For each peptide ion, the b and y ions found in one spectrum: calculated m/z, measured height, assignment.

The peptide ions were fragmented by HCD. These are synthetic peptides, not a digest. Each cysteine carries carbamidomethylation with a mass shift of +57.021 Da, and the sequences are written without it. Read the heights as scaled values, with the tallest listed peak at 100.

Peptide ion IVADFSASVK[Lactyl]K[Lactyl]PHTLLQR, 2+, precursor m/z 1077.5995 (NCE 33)
175.119 [17] (y1)
213.160 [21] (b2)
284.197 [6] (b3)
303.178 [8] (y2)
399.224 [12] (b4)
416.262 [8] (y3)
529.346 [5] (y4)
546.292 [3] (b5)
630.393 [8] (y5)
633.324 [4] (b6)
704.361 [4] (b7)
767.452 [5] (y6)
864.505 [100] (y7)
1064.621 [33] (y8)
1264.737 [43] (y9)
1363.806 [15] (y10)
1450.838 [31] (y11)
1521.875 [16] (y12)
1608.907 [16] (y13)
1755.975 [5] (y14)
1942.039 [3] (y16)

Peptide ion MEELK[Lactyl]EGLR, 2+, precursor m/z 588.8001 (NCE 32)
175.119 [67] (y1)
261.090 [81] (b2)
288.203 [13] (y2)
337.695 [13] (y5(2+))
345.224 [45] (y3)
390.133 [35] (b3)
394.237 [5] (y6(2+))
474.267 [72] (y4)
503.217 [14] (b4)
523.280 [2] (y8(2+))
674.383 [60] (y5)
703.333 [1] (b5)
787.467 [34] (y6)
832.376 [1] (b6)
916.510 [100] (y7)
1002.481 [1] (b8)
1045.552 [14] (y8)

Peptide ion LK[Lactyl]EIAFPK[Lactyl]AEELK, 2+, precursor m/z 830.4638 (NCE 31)
147.113 [23] (y1)
260.197 [10] (y2)
314.207 [90] (b2)
389.239 [1] (y3)
443.250 [87] (b3)
443.748 [7] (y7(2+))
517.282 [3] (y8(2+))
518.282 [3] (y4)
556.334 [5] (b4)
589.319 [37] (y5)
789.435 [6] (y6)
871.492 [2] (b7)
886.488 [100] (y7)
1033.556 [49] (y8)
1104.594 [54] (y9)
1217.678 [19] (y10)
1346.720 [59] (y11)
1400.731 [8] (b11)

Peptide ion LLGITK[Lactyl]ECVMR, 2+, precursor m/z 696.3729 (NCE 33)
175.119 [36] (y1)
227.175 [71] (b2)
284.197 [100] (b3)
306.159 [17] (y2)
397.281 [3] (b4)
405.228 [9] (y3)
583.289 [3] (y9(2+))
987.518 [4] (b8)
1086.586 [2] (b9)
1165.570 [31] (y9)

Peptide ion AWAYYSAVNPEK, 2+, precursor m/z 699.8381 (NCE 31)
147.113 [28] (y1)
258.124 [100] (b2)
276.155 [9] (y2)
329.161 [43] (b3)
373.208 [41] (y3)
454.230 [5] (y8(2+))
487.251 [23] (y4)
492.224 [5] (b4)
586.320 [8] (y5)
655.287 [5] (b5)
657.357 [6] (y6)
744.389 [21] (y7)
907.452 [16] (y8)
912.425 [2] (b8)
1026.468 [1] (b9)
1070.515 [12] (y9)
1141.552 [11] (y10)

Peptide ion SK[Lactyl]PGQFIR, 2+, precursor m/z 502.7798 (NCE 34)
175.119 [11] (y1)
288.155 [10] (b2)
288.203 [3] (y2)
359.206 [9] (y6(2+))
435.271 [2] (y3)
459.264 [2] (y7(2+))
563.330 [1] (y4)
620.352 [9] (y5)
717.404 [100] (y6)

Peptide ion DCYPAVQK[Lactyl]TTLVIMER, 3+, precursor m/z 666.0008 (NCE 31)
304.162 [11] (y2)
380.723 [1] (y6(2+))
435.202 [37] (y3)
481.771 [1] (y8(2+))
548.286 [78] (y4)
645.858 [10] (y10(2+))
647.354 [100] (y5)
760.439 [57] (y6)
779.437 [7] (y13(2+))
846.920 [1] (b14(2+))
860.969 [4] (y14(2+))
861.486 [80] (y7)
962.534 [38] (y8)
1162.650 [17] (y9)
1290.709 [10] (y10)

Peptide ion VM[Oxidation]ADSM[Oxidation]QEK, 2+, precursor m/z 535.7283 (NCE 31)
147.113 [12] (y1)
247.111 [43] (b2)
276.155 [9] (y2)
318.148 [10] (b3)
319.644 [4] (y5(2+))
377.158 [3] (y6(2+))
404.214 [4] (y3)
433.175 [7] (b4)
486.194 [26] (y8(2+))
551.249 [5] (y4)
638.281 [37] (y5)
753.308 [43] (y6)
824.345 [100] (y7)
971.381 [16] (y8)

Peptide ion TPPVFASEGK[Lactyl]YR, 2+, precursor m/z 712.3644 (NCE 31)
175.119 [10] (y1)
199.108 [40] (b2)
296.160 [15] (b3)
338.182 [5] (y2)
395.229 [9] (b4)
515.254 [1] (y8(2+))
538.298 [4] (y3)
542.297 [6] (b5)
595.320 [14] (y4)
613.314 [13] (y10(2+))
661.841 [85] (y11(2+))
724.362 [6] (y5)
811.394 [26] (y6)
882.432 [36] (y7)
886.430 [1] (b9)
1029.500 [51] (y8)
1086.547 [1] (b10)
1128.568 [15] (y9)
1225.621 [100] (y10)
1322.674 [1] (y11)

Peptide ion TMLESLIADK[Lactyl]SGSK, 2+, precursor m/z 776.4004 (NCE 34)
147.113 [16] (y1)
233.095 [97] (b2)
234.145 [6] (y2)
291.166 [12] (y3)
346.180 [22] (b3)
378.198 [35] (y4)
475.222 [10] (b4)
562.254 [3] (b5)
578.314 [41] (y5)
675.338 [5] (b6)
693.341 [39] (y6)
764.378 [100] (y7)
788.422 [2] (b7)
859.459 [6] (b8)
877.463 [83] (y8)
990.547 [29] (y9)
1077.579 [59] (y10)
1206.621 [47] (y11)
1319.705 [36] (y12)

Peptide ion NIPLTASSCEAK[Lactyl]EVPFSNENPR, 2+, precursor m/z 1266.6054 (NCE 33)
175.119 [4] (y1)
228.134 [6] (b2)
272.172 [12] (y2)
325.187 [5] (b3)
386.215 [10] (y3)
515.257 [4] (y4)
629.300 [5] (y5)
716.332 [8] (y6)
863.401 [5] (y7)
960.453 [100] (y8)
1059.522 [22] (y9)
1188.564 [19] (y10)
1388.680 [10] (y11)
1459.718 [15] (y12)
1588.760 [5] (y13)

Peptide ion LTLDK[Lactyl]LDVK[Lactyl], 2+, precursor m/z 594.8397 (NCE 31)
215.139 [100] (b2)
219.134 [15] (y1)
373.718 [2] (y5(2+))
431.232 [4] (y6(2+))
433.229 [44] (y3)
436.242 [2] (b7(2+))
443.250 [19] (b4)
487.774 [28] (y7(2+))
538.298 [14] (y8(2+))
546.313 [32] (y4)
643.366 [3] (b5)
746.429 [58] (y5)
861.456 [77] (y6)
974.540 [87] (y7)
1075.588 [36] (y8)

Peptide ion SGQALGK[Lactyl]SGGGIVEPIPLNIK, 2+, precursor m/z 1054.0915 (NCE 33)
145.061 [3] (b2)
147.113 [12] (y1)
260.197 [5] (y2)
273.119 [20] (b3)
344.156 [29] (b4)
374.240 [13] (y3)
457.241 [9] (b5)
487.324 [3] (y4)
514.262 [4] (b6)
584.377 [100] (y5)
697.461 [3] (y6)
714.378 [7] (b7)
794.513 [42] (y7)
801.410 [4] (b8)
923.556 [10] (y8)
1022.624 [12] (y9)
1135.708 [3] (y10)
1184.627 [4] (b13)
1192.730 [8] (y11)
1249.751 [7] (y12)
1306.773 [17] (y13)
1393.805 [30] (y14)
1593.921 [6] (y15)
1650.943 [21] (y16)

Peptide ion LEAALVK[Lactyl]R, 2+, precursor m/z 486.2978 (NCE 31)
175.119 [39] (y1)
243.134 [59] (b2)
294.197 [3] (y4(2+))
314.171 [20] (b3)
329.716 [2] (y5(2+))
365.235 [2] (y6(2+))
375.235 [10] (y2)
385.208 [7] (b4)
474.303 [31] (y3)
587.388 [35] (y4)
658.425 [29] (y5)
729.462 [100] (y6)
858.504 [19] (y7)